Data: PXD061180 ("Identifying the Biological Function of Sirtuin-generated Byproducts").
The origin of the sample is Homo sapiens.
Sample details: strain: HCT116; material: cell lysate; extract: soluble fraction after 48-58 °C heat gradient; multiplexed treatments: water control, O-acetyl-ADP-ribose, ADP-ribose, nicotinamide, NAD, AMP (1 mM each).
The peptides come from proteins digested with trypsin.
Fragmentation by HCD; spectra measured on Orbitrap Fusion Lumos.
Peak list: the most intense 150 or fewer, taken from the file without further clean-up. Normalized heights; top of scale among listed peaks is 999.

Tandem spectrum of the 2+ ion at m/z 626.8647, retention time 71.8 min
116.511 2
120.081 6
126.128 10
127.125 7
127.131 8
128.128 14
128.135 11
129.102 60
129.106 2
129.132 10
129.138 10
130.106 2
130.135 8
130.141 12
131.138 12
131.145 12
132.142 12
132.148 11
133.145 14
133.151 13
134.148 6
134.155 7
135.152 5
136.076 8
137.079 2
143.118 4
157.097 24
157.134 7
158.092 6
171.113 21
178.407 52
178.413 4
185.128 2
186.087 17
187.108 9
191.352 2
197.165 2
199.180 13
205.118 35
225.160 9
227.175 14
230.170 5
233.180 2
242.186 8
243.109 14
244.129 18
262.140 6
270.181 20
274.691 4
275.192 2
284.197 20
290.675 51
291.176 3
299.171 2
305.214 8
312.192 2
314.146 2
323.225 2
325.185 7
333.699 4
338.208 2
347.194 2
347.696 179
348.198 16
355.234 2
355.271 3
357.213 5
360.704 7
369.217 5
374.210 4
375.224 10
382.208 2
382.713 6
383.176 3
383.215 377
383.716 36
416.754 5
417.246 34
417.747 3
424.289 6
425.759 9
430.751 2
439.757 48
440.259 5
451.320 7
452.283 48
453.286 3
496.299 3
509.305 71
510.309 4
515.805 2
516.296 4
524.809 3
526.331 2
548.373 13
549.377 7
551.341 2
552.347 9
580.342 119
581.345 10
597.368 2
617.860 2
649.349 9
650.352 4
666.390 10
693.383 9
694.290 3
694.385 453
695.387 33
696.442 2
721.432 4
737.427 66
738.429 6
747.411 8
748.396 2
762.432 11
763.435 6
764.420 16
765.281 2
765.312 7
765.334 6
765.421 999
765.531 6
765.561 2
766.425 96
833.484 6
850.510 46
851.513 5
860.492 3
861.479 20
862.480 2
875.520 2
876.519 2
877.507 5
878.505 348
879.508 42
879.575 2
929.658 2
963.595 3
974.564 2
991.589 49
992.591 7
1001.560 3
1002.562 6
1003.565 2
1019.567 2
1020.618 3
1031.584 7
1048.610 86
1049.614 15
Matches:
  [TMTpro]-FGANAILGVS 0.99
Molecular formula: C51[13C]7H94N12[15N]2O16; Monoisotopic mass: 1251.7148 Da; Error: +0.1 ppm; Intensity explained: 74%; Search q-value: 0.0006; Observed mass: 1251.715 Da
Ions assigned: 765.421 (b5+) | 694.385 (b4+) | 878.505 (b6+) | 580.342 (b3+) | 766.425 (b5+ M+1) | 1048.610 (b8+) | 509.305 (b2+) | 737.427 (a5+) | 129.102 (internal GV-CO) | 991.589 (b7+) | 452.283 (b1+) | 850.510 (a6+) | 879.508 (b6+ M+1) | 205.118 (y2+) | 695.387 (b4+ M+1) | 157.097 (internal GV) | 171.113 (internal LG) | 861.479 (b6-NH3+) | 284.197 (internal ILG) | 270.181 (internal LGV) | 244.129 (y3-H2O+) | 186.087 (internal AN) | 1049.614 (b8+ M+1) | 133.145 (tag reporter) | 227.175 (internal IL) | 243.109 (internal GAN) | 128.128 (tag reporter) | 199.180 (internal IL-CO) | 133.151 (tag reporter) | 131.138 (tag reporter) | 132.142 (tag reporter) | 131.145 (tag reporter) | 130.141 (tag reporter) | 128.135 (tag reporter) | 132.148 (tag reporter) | 581.345 (b3+ M+1) | 129.132 (tag reporter) | 126.128 (tag reporter) | 129.138 (tag reporter) | 375.224 (y4+) | 666.390 (a4+) | 552.347 (a3+) | 187.108 (y2-H2O+) | 130.135 (tag reporter) | 305.214 (tag ion) | 747.411 (b5-H2O+) | 127.131 (tag reporter) | 134.155 (tag reporter) | 127.125 (tag reporter) | 1031.584 (b8-NH3+) | 157.134 (internal AI-CO) | 992.591 (b7+ M+1) | 158.092 (internal AN-CO) | 424.289 (a1+) | 738.429 (a5+ M+1) | 262.140 (y3+) | 134.148 (tag reporter) | 120.081 (imm. F) | 135.152 (tag reporter) | 357.213 (y4-H2O+) | 851.513 (a6+ M+1) | 143.118 (internal LG-CO) | 510.309 (b2+ M+1) | 963.595 (a7+) | 1020.618 (a8+) | 453.286 (b1+ M+1) | 860.492 (b6-H2O+) | 314.146 (internal GANA) | 974.564 (b7-NH3+) | 748.396 (b5-NH3+) | 862.480 (b6-NH3+ M+1) | 185.128 (internal AI) | 355.234 (internal AILG) | 617.860 (precursor-H2O++) | 299.171 (internal NAI)